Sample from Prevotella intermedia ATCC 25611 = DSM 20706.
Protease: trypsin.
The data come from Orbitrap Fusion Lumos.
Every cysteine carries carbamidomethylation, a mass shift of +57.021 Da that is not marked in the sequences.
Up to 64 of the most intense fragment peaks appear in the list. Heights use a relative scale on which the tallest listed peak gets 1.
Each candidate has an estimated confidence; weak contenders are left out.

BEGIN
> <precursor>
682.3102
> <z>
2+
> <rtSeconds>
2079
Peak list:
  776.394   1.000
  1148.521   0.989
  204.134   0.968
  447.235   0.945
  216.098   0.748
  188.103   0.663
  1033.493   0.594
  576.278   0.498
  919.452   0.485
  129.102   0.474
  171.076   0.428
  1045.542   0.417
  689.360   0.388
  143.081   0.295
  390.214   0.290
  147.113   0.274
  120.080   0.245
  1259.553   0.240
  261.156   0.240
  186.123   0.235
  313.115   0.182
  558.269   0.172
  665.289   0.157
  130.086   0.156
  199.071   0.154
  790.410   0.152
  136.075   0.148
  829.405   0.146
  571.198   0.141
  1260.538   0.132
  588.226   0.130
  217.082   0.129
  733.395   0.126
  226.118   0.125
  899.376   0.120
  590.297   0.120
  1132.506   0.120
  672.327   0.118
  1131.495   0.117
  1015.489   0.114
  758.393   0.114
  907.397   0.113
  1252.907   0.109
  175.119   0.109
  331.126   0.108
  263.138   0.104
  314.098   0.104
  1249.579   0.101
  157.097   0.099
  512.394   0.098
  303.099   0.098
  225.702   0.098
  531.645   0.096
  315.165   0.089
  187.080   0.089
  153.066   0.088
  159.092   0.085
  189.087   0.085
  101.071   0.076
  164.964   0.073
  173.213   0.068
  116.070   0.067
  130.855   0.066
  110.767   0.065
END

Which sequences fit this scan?
NTDNE(me)SLEGWGK
Chance of being right: 90%

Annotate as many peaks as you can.
y7 776.394; y10 1148.521; y2 204.134; y4 447.235; b2 216.098; a2 188.103; y9 1033.493; y5 576.278; y8 919.452; y1-H2O 129.102; y6 689.360; y3 390.214; y1 147.113; y2-H2O 186.123; b3-H2O 313.115; y5-H2O 558.269; y1-NH3 130.086; b2-NH3 199.071; b5-NH3 571.198; b5 588.226; internal TD 217.082; b8-H2O 899.376; y10-NH3 M+1 1132.506; y10-NH3 1131.495; y9-H2O 1015.489; b3 331.126; b3-NH3 314.098; y11 1249.579; imm(W) 159.092; internal TD-CO 189.087

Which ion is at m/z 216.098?
The ion observed at m/z 216.098 is b2. It represents the first 2 residues (NT), charge 1+.